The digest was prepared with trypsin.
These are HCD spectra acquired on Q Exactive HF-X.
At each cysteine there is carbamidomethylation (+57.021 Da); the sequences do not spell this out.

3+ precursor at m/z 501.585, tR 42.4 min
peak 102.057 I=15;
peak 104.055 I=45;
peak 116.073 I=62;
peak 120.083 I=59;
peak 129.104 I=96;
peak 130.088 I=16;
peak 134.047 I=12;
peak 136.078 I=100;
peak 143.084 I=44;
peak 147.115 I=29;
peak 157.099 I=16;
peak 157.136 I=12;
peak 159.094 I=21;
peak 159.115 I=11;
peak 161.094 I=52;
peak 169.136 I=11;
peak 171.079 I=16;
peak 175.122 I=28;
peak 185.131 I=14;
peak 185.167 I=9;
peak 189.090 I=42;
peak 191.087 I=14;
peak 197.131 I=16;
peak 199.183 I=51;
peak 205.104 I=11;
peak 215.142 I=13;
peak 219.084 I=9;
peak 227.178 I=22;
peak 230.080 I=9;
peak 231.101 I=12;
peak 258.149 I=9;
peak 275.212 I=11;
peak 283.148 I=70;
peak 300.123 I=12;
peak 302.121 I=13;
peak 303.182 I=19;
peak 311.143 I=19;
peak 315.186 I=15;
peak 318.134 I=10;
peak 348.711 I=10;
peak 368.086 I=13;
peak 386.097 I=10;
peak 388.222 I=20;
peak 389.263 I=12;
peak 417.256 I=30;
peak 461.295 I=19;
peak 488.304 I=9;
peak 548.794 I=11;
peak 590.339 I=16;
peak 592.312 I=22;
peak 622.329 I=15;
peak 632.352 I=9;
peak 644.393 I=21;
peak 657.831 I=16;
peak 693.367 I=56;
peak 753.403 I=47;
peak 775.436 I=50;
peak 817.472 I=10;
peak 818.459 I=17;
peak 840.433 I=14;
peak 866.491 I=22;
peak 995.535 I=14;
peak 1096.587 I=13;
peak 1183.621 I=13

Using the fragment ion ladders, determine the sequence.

For the precursor at m/z 501.585 in charge state 3+, the neutral mass is 1501.733 Da.

y ions, from the C-terminus, starting at water plus a proton (19.018):
y1 147.115: +128.097 = K
y2 275.212: +128.097 = K
y3 461.295: +186.083 = W
y4 590.339: +129.044 = E
y5 753.403: +163.064 = Y
y6 866.491: +113.088 = L/I
y7 995.535: +129.044 = E
y8 1096.587: +101.052 = T
y9 1183.621: +87.034 = S
Last y ion to MH+: 319.12 = an unresolved gap

That gives <gap 319.12>STELYEWKK; these steps do not settle the rest. L is written for L/I.

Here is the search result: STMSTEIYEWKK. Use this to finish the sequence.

- STM: calculated 319.120, observed 319.12
The whole peptide comes to 1501.712 Da, against 1501.733 measured.

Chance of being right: 99%
Fragment assignments:
  136.078 immonium Y
  129.104 y1-H2O+
  161.094 a2+
  753.403 y5+
  104.055 immonium M
  189.090 b2+
  147.115 y1+
  866.491 y6+
  592.312 y9++
  159.094 immonium W
  461.295 y3+
  130.088 y1-NH3+
  590.339 y4+
  657.831 y10++
  171.079 b2-H2O+
  102.057 immonium E
  995.535 y7+
  1183.621 y9+
  1096.587 y8+
  302.121 b3-H2O+
  300.123 int. STE-H2O
  275.212 y2+
  548.794 y8++
  318.134 int. STE